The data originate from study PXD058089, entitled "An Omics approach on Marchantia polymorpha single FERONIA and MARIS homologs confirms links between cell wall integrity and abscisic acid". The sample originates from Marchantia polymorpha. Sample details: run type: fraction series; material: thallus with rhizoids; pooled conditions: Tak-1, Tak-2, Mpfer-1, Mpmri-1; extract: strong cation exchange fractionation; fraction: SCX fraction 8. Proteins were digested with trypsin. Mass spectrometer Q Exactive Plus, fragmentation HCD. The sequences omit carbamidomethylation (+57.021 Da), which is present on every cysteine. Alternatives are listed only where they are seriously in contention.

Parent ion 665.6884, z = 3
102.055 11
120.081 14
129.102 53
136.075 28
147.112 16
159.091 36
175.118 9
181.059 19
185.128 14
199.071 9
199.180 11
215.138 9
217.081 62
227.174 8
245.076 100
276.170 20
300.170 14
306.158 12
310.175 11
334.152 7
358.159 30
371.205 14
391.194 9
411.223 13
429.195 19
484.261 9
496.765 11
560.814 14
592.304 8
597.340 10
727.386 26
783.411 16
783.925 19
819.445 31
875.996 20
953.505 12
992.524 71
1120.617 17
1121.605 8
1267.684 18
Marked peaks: b2+ at 245.08 | y8+ at 992.52 | a2+ at 217.08 | y1-H2O+ at 129.10 | Imm-W at 159.09 | y13++ at 819.45 | b3+ at 358.16 | Imm-Y at 136.08 | y11++ at 727.39 | int. FK at 276.17 | y14++ at 876.00 | y12++ at 783.93 | b4+ at 429.20 | y10+ at 1267.68 | y9+ at 1120.62 | y1+ at 147.11 | Imm-F at 120.08 | int. ALW at 371.21 | y9++ at 560.81 | int. IA at 185.13 | int. LW at 300.17 | y3+ at 411.22 | int. WF-CO at 306.16 | int. IL-CO at 199.18 | y8++ at 496.77 | Imm-E at 102.06 | y2+ at 310.18 | int. LT at 215.14 | int. IL at 227.17 | int. WF at 334.15
Sequence: DEIALWFKPEEILTYK
How sure: 99%
Modifications: none | Chemical formula: C96H143N19O27 | Calculated monoisotopic mass: 1994.0401 Da | Error: +1.6 ppm | Matched intensity: 87% | Backbone bonds with an ion: 10 of 15 | Source protein: Nucleoside diphosphate kinase (Mp_1g11230, A0AAF6ANY3) | Taxon: Marchantia polymorpha | Precursor neutral mass: 1994.043 Da